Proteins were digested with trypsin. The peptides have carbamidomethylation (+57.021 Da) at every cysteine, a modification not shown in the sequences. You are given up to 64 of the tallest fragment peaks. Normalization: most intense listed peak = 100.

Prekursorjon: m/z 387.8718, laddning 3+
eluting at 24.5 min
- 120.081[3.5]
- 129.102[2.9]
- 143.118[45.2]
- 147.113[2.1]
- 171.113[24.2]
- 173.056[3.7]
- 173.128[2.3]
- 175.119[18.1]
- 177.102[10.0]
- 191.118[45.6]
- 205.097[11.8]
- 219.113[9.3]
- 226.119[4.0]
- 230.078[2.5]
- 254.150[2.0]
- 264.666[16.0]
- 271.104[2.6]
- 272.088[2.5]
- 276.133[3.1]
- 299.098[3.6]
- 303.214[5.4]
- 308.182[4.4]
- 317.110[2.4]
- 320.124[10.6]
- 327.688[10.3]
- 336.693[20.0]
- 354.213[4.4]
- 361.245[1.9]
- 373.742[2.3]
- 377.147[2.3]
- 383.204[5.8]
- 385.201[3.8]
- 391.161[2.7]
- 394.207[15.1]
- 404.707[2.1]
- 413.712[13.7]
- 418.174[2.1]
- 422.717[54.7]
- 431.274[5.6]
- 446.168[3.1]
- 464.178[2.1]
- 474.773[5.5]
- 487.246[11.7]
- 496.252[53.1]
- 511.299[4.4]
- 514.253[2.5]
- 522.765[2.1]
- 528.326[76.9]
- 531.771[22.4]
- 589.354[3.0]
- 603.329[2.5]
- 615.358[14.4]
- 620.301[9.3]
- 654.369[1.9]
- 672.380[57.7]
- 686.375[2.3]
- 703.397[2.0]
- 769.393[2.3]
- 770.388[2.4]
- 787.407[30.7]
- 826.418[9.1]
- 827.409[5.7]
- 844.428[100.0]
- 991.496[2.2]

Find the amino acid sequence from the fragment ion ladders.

For precursor m/z 387.8718 and charge 3+: neutral mass 1160.594 Da.

The y-ion series, read from the C-terminus, with a start of 19.018 (water plus a proton):
y1 175.119: +156.101 = R
y2 303.214: +128.095 = K
y3 431.274: +128.060 = Q
y4 528.326: +97.052 = P
y5 615.358: +87.032 = S
y6 672.380: +57.022 = G
y7 787.407: +115.027 = D
y8 844.428: +57.021 = G
y9 991.496: +147.068 = F
Last y -> MH+ (whole peptide): 170.10 = perhaps A + V, or G + L/I (order unknown)

Putting the steps together: <gap 170.10>FGDGSPQKR. This is not a full sequence.

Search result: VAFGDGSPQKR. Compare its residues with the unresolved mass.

- VA: calculated 170.106, observed 170.10
The peptide's calculated mass is 1160.594 Da.

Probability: 0.99
Fragment assignments: 844.43 [y8], 528.33 [y4], 672.38 [y6], 422.72 [y8++], 496.25 [y9++], 191.12 [int AF-CO], 143.12 [a2], 787.41 [y7], 171.11 [b2], 531.77 [y10++], 336.69 [y6++], 175.12 [y1], 264.67 [y4++], 394.21 [y7++], 615.36 [y5], 413.71 [y8-H2O++], 205.10 [int FG], 487.25 [y9-H2O++], 320.12 [int FGD], 327.69 [y6-H2O++], 177.10 [int FG-CO], 219.11 [int AF], 826.42 [y8-H2O], 827.41 [y8-NH3], 431.27 [y3], 303.21 [y2], 511.30 [y4-NH3], 354.21 [int PQK], 308.18 [y5++], 226.12 [int PQ], 385.20 [y7-H2O++], 173.06 [int GD], 120.08 [imm. F], 276.13 [int AFG], 391.16 [int AFGD], 230.08 [int GDG], 317.11 [int GDGS], 769.39 [y7-H2O], 377.15 [int FGDG], 991.50 [y9], 522.77 [y10-H2O++], 654.37 [y6-H2O]